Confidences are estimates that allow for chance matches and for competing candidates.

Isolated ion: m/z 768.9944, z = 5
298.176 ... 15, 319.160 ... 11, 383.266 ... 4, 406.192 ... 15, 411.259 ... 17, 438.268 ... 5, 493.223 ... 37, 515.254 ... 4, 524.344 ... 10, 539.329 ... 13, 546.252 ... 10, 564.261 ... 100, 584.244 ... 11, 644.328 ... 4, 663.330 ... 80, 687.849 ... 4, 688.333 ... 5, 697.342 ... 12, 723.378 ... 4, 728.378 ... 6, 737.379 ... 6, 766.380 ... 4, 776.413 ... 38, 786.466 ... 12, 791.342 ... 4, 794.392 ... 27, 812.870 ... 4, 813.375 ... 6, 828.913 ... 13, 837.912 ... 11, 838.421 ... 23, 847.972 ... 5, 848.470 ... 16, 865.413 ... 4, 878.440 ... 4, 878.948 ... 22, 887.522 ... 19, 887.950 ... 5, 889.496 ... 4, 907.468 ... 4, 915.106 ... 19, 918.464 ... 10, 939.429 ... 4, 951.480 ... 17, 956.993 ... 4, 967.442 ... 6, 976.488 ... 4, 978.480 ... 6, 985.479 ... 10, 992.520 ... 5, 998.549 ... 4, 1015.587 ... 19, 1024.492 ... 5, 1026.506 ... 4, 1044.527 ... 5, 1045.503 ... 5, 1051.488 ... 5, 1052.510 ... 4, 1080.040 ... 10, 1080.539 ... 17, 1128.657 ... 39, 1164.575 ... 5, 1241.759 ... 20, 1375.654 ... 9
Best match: WSQIAVHAVHSASVNSVQWAPHEYGPLLLVASSDGK (fairly high)
Molecular formula: C174H262N48O51
Calculated mass: 3839.9384 Da
Mass error: -0.7 ppm
Bonds covered: 17 of 35
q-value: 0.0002
Protein: Protein transport protein SEC13 (SEC13, Q04491)
Position in protein: 89-124
Species: Saccharomyces cerevisiae
Precursor neutral mass: 3839.936 Da
Order taken from the database: W1-I4, A5-V9, H10-A12, V17-Q18, P21-L27, D34-K36
Peak annotations: 319.160 -> y3, 406.192 -> y4, 493.223 -> y5, 515.254 -> b4, 546.252 -> y6-18, 564.261 -> y6, 584.244 -> PHEYG internal, 644.328 -> b12^2, 663.330 -> y7, 687.849 -> b13^2, 728.378 -> b14-18^2, 737.379 -> b14^2, 776.413 -> y8, 794.392 -> b15^2, 828.913 -> b16-18^2, 837.912 -> b16^2, 878.440 -> b17-18^2, 878.948 -> b17-17^2, 889.496 -> y9, 951.480 -> b18^2, 992.520 -> b9, 1044.527 -> b19^2, 1080.040 -> b20^2, 1080.539 -> b20^2 13C

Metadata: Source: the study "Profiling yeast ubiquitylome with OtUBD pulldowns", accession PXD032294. The sample under study is from Saccharomyces cerevisiae. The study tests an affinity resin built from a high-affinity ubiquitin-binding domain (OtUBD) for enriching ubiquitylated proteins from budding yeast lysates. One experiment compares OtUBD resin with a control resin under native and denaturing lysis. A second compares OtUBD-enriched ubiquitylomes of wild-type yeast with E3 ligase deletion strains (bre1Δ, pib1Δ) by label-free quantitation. Sample details: material: whole cell lysate, affinity pulldown eluate; medium: YPD; time: mid-exponential phase. The digesting enzyme was trypsin. Tandem mass spectra were obtained on Q Exactive.